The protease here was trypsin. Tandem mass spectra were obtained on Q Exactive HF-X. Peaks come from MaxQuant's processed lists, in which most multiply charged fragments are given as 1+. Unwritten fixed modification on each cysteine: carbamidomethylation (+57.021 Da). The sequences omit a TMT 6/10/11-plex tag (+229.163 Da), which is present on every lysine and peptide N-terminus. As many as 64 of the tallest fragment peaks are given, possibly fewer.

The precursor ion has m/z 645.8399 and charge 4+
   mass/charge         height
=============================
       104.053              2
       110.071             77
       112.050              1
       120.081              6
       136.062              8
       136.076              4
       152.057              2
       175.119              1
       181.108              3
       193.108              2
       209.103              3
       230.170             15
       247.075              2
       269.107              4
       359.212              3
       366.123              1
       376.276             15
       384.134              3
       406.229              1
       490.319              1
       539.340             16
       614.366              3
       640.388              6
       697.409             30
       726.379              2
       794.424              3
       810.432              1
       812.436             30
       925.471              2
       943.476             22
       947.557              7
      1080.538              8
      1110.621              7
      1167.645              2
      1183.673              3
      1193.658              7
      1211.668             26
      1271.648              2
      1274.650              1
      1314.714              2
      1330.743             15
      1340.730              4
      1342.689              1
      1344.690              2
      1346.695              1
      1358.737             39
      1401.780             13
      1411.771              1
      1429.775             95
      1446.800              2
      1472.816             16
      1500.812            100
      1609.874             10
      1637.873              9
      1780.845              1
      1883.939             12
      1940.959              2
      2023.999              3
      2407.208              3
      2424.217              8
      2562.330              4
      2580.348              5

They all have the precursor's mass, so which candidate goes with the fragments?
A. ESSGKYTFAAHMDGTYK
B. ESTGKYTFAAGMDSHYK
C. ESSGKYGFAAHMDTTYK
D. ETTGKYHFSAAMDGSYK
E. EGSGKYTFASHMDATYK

Best fit: A

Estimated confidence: 0.99
Marked peaks: y1 = 376.28, y2 = 539.34, y3 = 640.39, y4 = 697.41, y5 = 812.44, y6 = 943.48, y7 = 1080.54, b1 = 359.21, b5 = 947.56, b6 = 1110.62, b7 = 1211.67, b8 = 1358.74, b9 = 1429.78, b10 = 1500.81, b11 = 1637.87, b13 = 1883.94, b14 = 1940.96, y5-H2O = 794.42, y6-H2O = 925.47, b7-H2O = 1193.66, b8-H2O = 1340.73, b9-H2O = 1411.77, b11-H2O²⁺ = 810.43, b15-H2O = 2024.00, a7 = 1183.67, a8 = 1330.74, a9 = 1401.78, a10 = 1472.82, a11 = 1609.87, prec = 2580.35, internal AH-CO = 181.11, internal AH = 209.10, internal MD = 247.08, internal HM = 269.11, internal HMD = 384.13, M immonium = 104.05, H immonium = 110.07, F immonium = 120.08, Y immonium = 136.08, tag ion = 230.17